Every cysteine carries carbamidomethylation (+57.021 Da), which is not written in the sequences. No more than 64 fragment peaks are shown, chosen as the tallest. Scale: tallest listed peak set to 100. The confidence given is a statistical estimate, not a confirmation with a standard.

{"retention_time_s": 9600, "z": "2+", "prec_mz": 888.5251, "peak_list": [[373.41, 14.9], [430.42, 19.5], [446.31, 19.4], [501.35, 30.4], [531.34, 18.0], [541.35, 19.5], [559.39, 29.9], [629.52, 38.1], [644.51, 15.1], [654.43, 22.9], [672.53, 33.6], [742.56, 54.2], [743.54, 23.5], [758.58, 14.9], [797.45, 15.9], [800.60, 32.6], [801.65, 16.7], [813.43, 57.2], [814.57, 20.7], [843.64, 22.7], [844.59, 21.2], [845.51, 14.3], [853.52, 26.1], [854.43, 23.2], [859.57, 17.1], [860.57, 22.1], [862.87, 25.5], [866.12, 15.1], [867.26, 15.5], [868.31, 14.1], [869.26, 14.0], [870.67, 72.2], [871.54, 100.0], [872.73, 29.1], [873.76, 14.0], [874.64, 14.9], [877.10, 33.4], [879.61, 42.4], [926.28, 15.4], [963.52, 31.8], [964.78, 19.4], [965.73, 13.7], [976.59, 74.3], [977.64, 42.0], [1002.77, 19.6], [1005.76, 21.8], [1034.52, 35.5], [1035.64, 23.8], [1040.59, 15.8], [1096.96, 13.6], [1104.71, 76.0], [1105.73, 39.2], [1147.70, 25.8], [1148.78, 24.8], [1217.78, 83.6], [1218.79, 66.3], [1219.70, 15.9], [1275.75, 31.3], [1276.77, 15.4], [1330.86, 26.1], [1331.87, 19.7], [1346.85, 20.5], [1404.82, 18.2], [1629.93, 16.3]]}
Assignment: GFGALILQYALQAGLLK [0.99]
Mods: none
Theoretical neutral mass: 1775.0345 Da
Precursor error: +0.6 ppm
Bonds covered: 11 of 16
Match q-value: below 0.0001
Ion assignments:
m/z 373.41: y3
m/z 430.42: y4
m/z 446.31: b5
m/z 501.35: y5
m/z 531.34: a6
m/z 541.35: b6-H2O
m/z 559.39: b6
m/z 629.52: y6
m/z 644.51: a7
m/z 654.43: b7-H2O
m/z 672.53: b7
m/z 742.56: y7
m/z 743.54: y7+i
m/z 800.60: b8
m/z 801.65: b8+i
m/z 813.43: y8
m/z 814.57: y8+i
m/z 879.61: precursor-H2O²⁺
m/z 963.52: b9
m/z 976.59: y9
m/z 977.64: y9+i
m/z 1034.52: b10
m/z 1035.64: b10+i
m/z 1104.71: y10
m/z 1105.73: y10+i
m/z 1147.70: b11
m/z 1217.78: y11
m/z 1218.79: y11+i
m/z 1275.75: b12
m/z 1276.77: b12+i
m/z 1330.86: y12
m/z 1331.87: y12+i
m/z 1346.85: b13
m/z 1629.93: b16

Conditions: The analysed material came from Magallana gigas. Experimental condition: material: gill mitochondria; extract: phosphoprotein-enriched mitochondrial proteins. Cleaved with trypsin. The method of fragmentation was CID. Fragment m/z values are accurate only to about 0.5.